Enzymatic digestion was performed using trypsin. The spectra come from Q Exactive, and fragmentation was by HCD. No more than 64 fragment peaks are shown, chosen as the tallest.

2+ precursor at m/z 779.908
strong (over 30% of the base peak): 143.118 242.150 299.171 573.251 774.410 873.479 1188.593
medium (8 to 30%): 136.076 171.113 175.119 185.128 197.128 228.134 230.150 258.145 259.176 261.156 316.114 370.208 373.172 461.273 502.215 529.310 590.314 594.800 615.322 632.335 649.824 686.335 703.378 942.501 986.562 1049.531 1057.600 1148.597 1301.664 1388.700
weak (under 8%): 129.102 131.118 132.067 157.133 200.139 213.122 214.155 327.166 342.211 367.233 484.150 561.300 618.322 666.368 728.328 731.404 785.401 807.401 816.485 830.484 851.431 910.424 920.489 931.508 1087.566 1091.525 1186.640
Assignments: y1+ +R = 175.119 | y5+ = 561.300 | y6+ +A = 632.335 | y7+ +A = 703.378 | y8+ +A = 774.410 | y9+ +V = 873.479 | y10+ +L = 986.562 | y11+ +A = 1057.600 | y12+ +E = 1186.640 | y13+ +D = 1301.664 | y14+ +S = 1388.700 | b1+ +[Carbamidomethyl]-I = 171.113 | b2+ +S = 258.145 | b3+ +D = 373.172 | b4+ +E = 502.215 | b5+ +A = 573.251 | b6+ +L = 686.335 | b7+ +V = 785.401 | a1+ = 143.118 | a2+ = 230.150 | int(AL-CO) = 157.133 | int(AL) = 185.128 | int(VAA) = 242.150 | int(DEA) = 316.114
Candidate peptides:
1. [Carbamidomethyl]-ISDEALVAAATLGDR (0.90)
Modifications: carbamidomethylation on the N-terminus
Chemical formula: C65H111N19O25